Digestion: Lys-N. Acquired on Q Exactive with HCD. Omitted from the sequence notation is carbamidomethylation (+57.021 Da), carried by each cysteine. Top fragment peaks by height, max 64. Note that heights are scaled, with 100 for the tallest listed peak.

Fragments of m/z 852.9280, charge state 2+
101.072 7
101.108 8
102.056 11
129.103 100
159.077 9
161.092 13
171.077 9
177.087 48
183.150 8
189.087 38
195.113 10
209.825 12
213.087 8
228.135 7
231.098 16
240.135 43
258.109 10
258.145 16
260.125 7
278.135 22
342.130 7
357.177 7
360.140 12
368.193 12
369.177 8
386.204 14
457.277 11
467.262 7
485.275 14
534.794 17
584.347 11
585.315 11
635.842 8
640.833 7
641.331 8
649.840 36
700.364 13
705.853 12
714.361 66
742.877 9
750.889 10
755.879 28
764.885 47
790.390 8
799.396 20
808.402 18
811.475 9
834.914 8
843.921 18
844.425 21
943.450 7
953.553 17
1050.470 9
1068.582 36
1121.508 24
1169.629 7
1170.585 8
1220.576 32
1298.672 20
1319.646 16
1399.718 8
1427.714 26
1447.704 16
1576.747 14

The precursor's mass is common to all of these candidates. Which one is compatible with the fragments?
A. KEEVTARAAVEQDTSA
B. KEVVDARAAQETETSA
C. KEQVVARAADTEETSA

Final answer: C, KEQVVARAADTEETSA. Count the b and y ions that match: 9 for A, 13 for B and 24 for C.

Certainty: very strong, 99%
Matched peaks:
ion	m/z
imm. Q	101.072
a1+	101.108
imm. E	102.056
y2-H2O+	159.077
int(TS-CO)	161.092
int(TS-H2O)	171.077
y2+	177.087
int(TS)	189.087
int(TE-H2O)	213.087
int(QV)	228.135
int(TE)	231.098
b2-H2O+	240.135
int(EQ)	258.109
b2+	258.145
y3-H2O+	260.125
y3+	278.135
int(TEE-H2O)	342.130
int(EQV)	357.177
int(TEE)	360.140
b3-H2O+	368.193
b3-NH3+	369.177
b3+	386.204
a4+	457.277
b4-H2O+	467.262
b4+	485.275
b10++	534.794
b5+	584.347
b11++	585.315
b12-H2O++	640.833
b12-NH3++	641.331
b12++	649.840
b13-NH3++	705.853
b13++	714.361
b14-H2O++	755.879
b14++	764.885
b15-H2O++	799.396
b15++	808.402
b7+	811.475
p-H2O++	843.921
p-H2O++ M+1	844.425
b9+	953.553
y10+	1050.470
b10+	1068.582
y11+	1121.508
b11+	1169.629
y12+	1220.576
b12+	1298.672
y13+	1319.646
a13+	1399.718
b13+	1427.714
y14+	1447.704
y15+	1576.747